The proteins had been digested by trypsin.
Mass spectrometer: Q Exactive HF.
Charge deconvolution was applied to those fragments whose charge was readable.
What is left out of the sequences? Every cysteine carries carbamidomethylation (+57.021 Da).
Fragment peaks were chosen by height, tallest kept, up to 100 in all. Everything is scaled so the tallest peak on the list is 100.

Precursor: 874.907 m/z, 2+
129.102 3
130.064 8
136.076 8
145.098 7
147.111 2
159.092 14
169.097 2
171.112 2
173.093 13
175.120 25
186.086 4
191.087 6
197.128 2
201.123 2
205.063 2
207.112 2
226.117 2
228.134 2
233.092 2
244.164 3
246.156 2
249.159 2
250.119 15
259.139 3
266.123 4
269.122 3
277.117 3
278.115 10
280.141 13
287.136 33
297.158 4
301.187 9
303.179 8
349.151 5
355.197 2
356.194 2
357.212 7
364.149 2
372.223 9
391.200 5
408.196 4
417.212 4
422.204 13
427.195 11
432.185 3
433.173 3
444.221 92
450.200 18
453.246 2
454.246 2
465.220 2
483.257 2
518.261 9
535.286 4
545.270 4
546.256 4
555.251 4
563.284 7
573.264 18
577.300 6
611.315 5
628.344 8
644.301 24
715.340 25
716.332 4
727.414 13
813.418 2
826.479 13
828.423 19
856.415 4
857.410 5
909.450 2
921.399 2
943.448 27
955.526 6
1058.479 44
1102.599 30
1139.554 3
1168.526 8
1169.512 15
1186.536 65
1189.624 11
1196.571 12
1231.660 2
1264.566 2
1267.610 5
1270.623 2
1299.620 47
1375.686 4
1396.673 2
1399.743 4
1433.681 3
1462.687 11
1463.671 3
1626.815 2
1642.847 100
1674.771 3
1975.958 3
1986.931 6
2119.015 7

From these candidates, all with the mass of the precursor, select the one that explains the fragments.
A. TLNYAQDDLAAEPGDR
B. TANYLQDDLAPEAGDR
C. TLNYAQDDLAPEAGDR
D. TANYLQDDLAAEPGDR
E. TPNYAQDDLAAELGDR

D fits best. b and y ions matched to peaks: 11 for A, 14 for B, 9 for C, 16 for D and 1 for E.

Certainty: 0.99
Fragment ions:
  175.120 y_1
  444.221 y_4
  573.264 y_5
  644.301 y_6
  715.340 y_7
  828.423 y_8
  943.448 y_9
  1058.479 y_10
  1186.536 y_11
  1299.620 y_12
  1462.687 y_13
  173.093 b_2
  287.136 b_3
  450.200 b_4
  563.284 b_5
  921.399 b_8
  427.195 y_4-NH3
  555.251 y_5-H2O
  1168.526 y_11-H2O
  1169.512 y_11-NH3
  269.122 b_3-H2O
  432.185 b_4-H2O
  433.173 b_4-NH3
  545.270 b_5-H2O
  546.256 b_5-NH3
  145.098 a_2
  259.139 a_3
  422.204 a_4
  535.286 a_5
  186.086 int(AN)
  250.119 int(NY-CO)
  278.115 int(NY)
  349.151 int(ANY)
  391.200 int(NYL)
  136.076 immonium Y